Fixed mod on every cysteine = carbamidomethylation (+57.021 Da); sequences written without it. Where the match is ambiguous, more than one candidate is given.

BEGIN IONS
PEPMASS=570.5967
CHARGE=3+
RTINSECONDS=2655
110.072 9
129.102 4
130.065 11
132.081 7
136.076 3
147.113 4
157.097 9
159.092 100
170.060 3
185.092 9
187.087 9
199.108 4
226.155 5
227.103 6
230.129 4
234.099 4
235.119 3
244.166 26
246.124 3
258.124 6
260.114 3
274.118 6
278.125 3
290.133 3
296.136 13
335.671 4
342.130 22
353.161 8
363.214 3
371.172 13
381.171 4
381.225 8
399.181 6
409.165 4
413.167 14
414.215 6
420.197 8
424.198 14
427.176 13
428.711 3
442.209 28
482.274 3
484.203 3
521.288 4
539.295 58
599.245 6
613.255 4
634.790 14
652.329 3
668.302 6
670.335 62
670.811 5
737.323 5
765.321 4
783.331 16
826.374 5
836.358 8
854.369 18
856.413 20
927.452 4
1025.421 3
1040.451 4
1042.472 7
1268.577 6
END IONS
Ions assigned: 147.113 [y1+ +K], 244.166 [y2+ +P], 381.225 [y3+ +H], 482.274 [y4+ +T], 539.295 [y5+ +G], 670.335 [y6+ +M], 335.671 [y6++], 856.413 [y7+ +W], 428.711 [y7++], 927.452 [y8+ +A], 1042.472 [y9+ +D], 1268.577 [y11+ +PE], 634.790 [y11++], 185.092 [b2+ +PS], 371.172 [b3+ +W], 442.209 [b4+ +A], 668.302 [b6+ +PE], 783.331 [b7+ +D], 854.369 [b8+ +A], 1040.451 [b9+ +W], 129.102 [y1-H2O+], 226.155 [y2-H2O+], 363.214 [y3-H2O+], 521.288 [y5-H2O+], 652.329 [y6-H2O+], 420.197 [y7-NH3++], 353.161 [b3-H2O+], 424.198 [b4-H2O+], 765.321 [b7-H2O+], 836.358 [b8-H2O+], 157.097 [a2+], 414.215 [a4+], 826.374 [a8+], 199.108 [PE-CO internal], 227.103 [PE internal], 230.129 [WA-CO internal], 235.119 [HP internal], 246.124 [SW-CO internal], 258.124 [WA internal], 274.118 [SW internal], 278.125 [GTH-H2O internal], 296.136 [GTH internal], 342.130 [PED internal], 413.167 [APED internal], 427.176 [MGTH internal], 599.245 [PEDAW internal], 110.072 [H immonium], 159.092 [W immonium]
Proposed sequence: PSWAPEDAWMGTHPK (99%)
PTMs: none
Molecular formula: C78H108N20O22S
Theoretical neutral mass: 1708.7668 Da
Error: +0.9 ppm
Explained intensity: 89%
Bond coverage: 12 of 14
Neutral mass: 1708.768 Da

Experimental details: Species: Homo sapiens. Fragmentation method: HCD.